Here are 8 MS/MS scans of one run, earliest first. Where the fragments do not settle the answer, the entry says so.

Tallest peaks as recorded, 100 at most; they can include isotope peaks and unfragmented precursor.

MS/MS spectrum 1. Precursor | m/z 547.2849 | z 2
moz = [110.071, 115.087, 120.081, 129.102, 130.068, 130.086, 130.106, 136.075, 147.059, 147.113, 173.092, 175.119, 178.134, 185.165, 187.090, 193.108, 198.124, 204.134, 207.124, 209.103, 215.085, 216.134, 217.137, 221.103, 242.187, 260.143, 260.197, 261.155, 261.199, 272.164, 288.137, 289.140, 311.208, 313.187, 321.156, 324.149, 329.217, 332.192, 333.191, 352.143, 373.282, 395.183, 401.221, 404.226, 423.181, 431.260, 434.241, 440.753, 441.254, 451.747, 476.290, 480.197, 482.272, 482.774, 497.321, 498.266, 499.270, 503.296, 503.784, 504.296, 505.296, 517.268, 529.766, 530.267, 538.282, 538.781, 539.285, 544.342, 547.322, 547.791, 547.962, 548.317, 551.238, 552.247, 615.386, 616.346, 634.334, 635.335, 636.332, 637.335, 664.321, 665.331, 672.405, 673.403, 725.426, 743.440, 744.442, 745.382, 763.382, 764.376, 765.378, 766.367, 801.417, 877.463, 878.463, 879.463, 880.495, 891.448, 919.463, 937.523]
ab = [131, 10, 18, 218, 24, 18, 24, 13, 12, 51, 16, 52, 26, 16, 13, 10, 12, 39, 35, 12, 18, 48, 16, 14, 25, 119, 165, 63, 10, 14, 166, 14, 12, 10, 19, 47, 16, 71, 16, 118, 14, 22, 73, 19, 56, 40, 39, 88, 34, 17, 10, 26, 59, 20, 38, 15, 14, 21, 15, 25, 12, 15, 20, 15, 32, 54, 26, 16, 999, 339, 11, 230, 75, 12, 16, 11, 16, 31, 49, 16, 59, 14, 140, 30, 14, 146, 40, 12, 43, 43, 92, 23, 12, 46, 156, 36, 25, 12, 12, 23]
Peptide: unidentified
Seems to contain ions of: SKLEMVAASR/2 at m/z 546.30, with y1 175.119, b2 216.134, b3 329.217, y3 333.191, y4 404.226, y5 503.296, y6 634.334, y7 763.382

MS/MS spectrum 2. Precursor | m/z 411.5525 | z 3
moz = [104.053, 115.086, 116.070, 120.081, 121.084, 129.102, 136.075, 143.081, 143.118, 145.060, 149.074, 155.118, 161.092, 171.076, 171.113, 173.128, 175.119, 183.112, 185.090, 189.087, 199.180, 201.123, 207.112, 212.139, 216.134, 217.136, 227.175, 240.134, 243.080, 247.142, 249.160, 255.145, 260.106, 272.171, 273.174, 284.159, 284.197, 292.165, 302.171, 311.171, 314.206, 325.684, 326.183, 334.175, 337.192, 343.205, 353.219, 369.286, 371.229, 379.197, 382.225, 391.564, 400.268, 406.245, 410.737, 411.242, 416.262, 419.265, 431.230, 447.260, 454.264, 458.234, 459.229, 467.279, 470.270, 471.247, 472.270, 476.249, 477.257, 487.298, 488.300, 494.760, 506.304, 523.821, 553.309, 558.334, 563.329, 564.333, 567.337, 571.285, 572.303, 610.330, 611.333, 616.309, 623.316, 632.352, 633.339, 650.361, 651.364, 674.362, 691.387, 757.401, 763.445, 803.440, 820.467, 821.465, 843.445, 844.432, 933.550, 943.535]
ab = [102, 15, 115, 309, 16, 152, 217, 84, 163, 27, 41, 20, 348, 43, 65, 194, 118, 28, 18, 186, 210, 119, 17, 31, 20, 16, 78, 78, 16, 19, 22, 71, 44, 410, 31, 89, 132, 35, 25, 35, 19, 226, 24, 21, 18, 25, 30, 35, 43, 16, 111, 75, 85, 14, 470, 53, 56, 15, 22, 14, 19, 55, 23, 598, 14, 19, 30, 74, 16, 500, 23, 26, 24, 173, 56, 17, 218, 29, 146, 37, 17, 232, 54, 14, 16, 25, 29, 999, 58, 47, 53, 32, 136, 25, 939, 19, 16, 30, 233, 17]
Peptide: unknown
Seems to contain ions of: TSLLGIYSKPR/3 at m/z 412.24, with y1 175.119, b2 189.087, y2 272.171, b3 302.171, y3 400.268, y4 487.298, y5 650.361, y6 763.445, y7 820.467, y8 933.550

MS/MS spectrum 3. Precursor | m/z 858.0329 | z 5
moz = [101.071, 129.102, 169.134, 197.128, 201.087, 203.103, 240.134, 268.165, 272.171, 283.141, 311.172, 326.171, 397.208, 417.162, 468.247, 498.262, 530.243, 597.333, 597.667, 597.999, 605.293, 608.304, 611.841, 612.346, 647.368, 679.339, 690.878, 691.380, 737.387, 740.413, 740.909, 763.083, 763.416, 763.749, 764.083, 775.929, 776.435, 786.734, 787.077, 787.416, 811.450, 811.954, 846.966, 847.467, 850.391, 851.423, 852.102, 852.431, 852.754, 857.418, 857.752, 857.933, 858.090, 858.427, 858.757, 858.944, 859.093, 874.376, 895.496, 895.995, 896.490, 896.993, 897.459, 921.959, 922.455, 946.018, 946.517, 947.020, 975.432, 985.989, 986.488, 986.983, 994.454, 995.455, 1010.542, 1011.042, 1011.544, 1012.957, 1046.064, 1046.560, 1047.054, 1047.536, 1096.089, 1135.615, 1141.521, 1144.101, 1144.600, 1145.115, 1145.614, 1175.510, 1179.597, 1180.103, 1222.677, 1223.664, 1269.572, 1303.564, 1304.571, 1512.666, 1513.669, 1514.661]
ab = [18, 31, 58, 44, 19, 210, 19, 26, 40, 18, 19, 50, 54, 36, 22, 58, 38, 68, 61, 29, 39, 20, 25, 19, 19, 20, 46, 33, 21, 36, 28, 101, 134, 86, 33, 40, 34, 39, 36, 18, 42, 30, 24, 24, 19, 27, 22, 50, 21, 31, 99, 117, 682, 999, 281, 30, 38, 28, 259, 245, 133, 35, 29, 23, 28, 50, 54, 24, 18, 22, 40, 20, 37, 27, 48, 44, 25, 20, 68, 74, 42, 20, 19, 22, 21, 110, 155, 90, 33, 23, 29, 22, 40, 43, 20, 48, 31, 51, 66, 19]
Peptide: unassigned
Seems to contain ions of: KAFEEPYEFQDQPS/2 at m/z 857.88, with y2 203.103, b5 605.293, b8 994.454, b9 1141.521, b10 1269.572, b12 1512.666

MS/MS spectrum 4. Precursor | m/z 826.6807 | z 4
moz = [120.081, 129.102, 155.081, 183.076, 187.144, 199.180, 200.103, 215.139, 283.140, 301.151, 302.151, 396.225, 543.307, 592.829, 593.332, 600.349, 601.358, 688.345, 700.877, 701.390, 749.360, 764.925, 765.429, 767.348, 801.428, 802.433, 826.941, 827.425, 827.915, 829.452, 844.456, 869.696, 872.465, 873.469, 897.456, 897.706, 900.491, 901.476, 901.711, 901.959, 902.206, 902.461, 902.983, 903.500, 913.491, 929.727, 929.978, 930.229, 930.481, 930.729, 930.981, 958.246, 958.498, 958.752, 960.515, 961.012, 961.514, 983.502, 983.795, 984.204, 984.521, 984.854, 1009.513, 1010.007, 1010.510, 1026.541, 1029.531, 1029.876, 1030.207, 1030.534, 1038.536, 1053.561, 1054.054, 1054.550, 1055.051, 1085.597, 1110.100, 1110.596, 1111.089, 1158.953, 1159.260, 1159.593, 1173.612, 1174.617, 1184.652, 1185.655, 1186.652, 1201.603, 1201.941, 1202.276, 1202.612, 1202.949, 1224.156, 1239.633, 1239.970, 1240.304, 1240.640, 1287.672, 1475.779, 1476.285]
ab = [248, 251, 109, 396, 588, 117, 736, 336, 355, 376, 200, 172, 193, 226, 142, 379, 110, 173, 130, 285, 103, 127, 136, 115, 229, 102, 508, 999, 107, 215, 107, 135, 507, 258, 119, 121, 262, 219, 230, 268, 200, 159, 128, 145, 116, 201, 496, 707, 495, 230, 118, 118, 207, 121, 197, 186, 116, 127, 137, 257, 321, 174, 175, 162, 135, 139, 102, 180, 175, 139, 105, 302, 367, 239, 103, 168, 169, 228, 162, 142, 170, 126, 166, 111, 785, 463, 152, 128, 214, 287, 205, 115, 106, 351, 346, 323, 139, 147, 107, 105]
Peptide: not identified

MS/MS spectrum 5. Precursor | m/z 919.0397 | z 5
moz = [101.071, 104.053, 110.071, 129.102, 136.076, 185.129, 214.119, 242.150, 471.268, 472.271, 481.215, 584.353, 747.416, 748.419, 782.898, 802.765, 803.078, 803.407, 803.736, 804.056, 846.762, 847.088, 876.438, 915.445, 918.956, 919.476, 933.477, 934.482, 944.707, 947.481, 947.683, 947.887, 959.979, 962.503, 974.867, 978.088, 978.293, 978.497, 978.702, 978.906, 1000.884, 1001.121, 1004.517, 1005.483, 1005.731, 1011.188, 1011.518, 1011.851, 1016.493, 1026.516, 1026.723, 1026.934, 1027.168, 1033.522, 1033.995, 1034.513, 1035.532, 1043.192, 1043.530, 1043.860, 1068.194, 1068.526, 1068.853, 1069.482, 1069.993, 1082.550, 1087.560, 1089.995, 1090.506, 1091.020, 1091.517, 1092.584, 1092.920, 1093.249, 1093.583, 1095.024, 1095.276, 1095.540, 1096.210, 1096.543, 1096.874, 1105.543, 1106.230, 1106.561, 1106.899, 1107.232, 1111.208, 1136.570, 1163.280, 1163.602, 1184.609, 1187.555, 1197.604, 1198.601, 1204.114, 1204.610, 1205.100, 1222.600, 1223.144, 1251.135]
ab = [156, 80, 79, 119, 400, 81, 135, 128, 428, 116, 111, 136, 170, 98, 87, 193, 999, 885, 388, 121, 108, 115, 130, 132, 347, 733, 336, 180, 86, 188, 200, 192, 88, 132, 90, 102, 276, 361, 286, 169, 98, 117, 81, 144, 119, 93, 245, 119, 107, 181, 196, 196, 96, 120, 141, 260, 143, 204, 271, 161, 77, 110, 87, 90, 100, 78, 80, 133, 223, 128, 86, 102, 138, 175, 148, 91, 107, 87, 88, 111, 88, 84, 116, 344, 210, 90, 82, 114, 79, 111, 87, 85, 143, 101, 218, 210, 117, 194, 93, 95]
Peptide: none found

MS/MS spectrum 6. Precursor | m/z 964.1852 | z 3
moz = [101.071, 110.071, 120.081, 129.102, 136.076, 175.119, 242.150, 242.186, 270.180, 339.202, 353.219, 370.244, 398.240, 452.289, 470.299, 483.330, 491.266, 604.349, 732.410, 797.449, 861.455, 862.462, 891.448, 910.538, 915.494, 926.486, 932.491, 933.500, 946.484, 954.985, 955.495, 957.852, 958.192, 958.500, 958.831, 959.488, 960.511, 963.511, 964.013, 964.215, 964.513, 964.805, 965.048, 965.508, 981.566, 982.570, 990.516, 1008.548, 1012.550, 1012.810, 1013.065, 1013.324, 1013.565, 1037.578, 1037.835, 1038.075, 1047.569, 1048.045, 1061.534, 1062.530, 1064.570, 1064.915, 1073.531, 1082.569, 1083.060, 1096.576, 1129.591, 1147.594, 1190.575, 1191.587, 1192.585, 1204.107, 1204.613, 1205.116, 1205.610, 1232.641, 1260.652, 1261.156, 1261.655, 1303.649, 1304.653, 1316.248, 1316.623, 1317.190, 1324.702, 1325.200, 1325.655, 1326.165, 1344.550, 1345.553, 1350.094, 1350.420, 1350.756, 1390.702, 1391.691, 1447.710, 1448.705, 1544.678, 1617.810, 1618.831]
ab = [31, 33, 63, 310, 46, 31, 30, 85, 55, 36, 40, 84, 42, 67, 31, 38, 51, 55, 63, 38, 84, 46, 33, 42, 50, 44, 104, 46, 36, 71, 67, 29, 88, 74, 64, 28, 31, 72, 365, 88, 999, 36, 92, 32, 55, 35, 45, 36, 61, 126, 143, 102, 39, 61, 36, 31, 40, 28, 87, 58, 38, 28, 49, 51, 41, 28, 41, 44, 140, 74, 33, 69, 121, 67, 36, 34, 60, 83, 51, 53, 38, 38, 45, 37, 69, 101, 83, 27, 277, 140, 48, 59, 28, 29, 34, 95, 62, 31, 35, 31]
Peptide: IKQINEALAKYGIGSIEEAEQLCLSK(+42.01)
Confidence in the match: 70%
Ions assigned:
1204.613 y22^2+
958.192 precursor-18^3+
242.186 b2
370.244 b3
958.500 precursor-17^3+
1205.116 y22^2+ isotope
958.831 precursor-17^3+ isotope
981.566 b9
136.076 Y immonium
926.486 y25^3+
1147.594 y21^2+
910.538 b8
353.219 b3-17
483.330 b4
797.449 b7
946.484 y17-18^2+
1205.610 y22^2+ 2nd isotope
982.570 b9 isotope
1391.691 y12
891.448 y16^2+
101.071 Q immonium

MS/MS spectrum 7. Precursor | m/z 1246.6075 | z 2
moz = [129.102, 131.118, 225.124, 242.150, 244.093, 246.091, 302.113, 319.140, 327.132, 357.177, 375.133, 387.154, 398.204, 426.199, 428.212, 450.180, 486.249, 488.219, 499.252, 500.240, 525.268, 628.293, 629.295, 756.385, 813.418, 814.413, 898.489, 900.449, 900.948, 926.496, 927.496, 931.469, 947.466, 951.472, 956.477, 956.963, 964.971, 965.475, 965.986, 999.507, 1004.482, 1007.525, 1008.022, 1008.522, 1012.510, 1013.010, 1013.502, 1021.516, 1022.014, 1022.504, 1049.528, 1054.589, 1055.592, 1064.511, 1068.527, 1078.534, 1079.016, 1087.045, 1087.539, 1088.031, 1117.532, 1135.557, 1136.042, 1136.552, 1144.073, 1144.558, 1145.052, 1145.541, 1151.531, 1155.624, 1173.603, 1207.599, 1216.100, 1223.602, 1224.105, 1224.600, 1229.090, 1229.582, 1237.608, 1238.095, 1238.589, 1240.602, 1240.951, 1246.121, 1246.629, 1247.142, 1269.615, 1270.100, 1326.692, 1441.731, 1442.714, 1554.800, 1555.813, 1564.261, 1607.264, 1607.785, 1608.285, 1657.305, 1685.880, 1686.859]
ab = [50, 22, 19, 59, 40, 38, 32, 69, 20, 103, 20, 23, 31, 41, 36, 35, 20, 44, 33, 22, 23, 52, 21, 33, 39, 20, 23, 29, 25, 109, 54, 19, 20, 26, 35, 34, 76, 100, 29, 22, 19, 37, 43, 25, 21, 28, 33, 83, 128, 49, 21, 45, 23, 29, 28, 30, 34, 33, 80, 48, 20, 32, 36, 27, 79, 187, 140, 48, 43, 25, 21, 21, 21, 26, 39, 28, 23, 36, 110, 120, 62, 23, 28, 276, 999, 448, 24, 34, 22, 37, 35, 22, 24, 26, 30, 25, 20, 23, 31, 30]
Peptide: not identified

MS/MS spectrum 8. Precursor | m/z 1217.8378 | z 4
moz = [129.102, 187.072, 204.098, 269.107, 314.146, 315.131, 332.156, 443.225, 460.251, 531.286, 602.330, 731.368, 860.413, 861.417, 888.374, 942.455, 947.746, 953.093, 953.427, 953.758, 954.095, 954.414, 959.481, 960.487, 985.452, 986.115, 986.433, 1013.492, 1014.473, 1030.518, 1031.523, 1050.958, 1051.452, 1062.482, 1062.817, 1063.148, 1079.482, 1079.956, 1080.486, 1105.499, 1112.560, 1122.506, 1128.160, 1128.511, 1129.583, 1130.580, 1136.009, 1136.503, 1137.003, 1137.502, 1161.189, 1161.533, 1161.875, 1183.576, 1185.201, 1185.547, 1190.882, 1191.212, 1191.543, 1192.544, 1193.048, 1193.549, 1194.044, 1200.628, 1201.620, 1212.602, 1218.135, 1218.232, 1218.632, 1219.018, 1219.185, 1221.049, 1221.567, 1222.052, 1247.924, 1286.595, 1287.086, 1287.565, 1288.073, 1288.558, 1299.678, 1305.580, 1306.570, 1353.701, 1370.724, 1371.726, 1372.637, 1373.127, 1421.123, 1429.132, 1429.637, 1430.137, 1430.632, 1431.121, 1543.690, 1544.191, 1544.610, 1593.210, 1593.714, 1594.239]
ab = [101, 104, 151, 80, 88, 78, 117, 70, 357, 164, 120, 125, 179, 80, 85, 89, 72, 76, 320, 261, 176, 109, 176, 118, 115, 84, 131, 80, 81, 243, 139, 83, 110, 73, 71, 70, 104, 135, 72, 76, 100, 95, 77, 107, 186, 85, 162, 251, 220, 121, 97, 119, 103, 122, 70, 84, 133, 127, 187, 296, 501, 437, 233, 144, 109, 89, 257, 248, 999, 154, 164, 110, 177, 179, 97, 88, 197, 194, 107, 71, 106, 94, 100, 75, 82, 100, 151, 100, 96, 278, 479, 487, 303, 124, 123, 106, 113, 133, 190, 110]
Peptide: none found

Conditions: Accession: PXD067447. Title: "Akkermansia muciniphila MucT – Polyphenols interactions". Biological source: Akkermansia muciniphila ATCC BAA-835. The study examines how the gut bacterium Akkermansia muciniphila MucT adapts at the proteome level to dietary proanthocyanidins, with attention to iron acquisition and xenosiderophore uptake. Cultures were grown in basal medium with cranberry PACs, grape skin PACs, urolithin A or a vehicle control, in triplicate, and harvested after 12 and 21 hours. Experimental condition: strain: MucT (ATCC BAA-835); material: cells; medium: basal medium; treatment: vehicle control; time: 21 h. Digestion of the proteins employed trypsin. How were the spectra acquired? On Orbitrap Exploris 480, using HCD.